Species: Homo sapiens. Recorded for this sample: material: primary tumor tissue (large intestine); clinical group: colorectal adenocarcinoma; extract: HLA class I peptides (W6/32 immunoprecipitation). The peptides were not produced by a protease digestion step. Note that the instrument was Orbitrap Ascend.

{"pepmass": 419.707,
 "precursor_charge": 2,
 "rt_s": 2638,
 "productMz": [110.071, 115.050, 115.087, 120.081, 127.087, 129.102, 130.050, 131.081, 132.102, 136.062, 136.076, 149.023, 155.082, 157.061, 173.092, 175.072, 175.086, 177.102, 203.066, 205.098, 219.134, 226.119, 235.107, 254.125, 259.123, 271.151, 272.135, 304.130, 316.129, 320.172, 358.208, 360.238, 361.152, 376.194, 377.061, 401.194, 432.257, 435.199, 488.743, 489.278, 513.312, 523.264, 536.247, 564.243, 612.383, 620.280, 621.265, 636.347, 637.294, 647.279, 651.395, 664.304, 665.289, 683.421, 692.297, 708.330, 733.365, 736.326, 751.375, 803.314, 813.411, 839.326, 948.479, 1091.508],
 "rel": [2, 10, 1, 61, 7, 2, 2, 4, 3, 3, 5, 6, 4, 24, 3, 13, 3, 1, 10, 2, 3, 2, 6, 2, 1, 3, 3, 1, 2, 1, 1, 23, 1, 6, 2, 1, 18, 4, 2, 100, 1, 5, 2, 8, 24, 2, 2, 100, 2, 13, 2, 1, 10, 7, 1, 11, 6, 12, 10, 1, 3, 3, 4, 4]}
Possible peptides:
#1 SDFGGRSL | near certain
Elemental formula: C35H55N11O13
Share of listed intensity explained: 60%
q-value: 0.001
Protein: Replication protein A 70 kDa DNA-binding subunit (RPA1, P27694)
Position in protein: 384-391
Taxon: Homo sapiens
Precursor neutral mass: 837.399 Da
Ions assigned: 115.05 [GG internal], 120.08 [immonium F], 132.10 [y1], 175.07 [a2], 177.10 [FG-CO internal], 203.07 [b2], 205.10 [FG internal], 219.13 [y2], 271.15 [GGR internal], 358.21 [y3-NH3], 376.19 [y7 2+], 432.26 [y4], 489.28 [y5], 620.28 [b6], 636.35 [y6], 733.37 [y7-H2O], 751.38 [y7]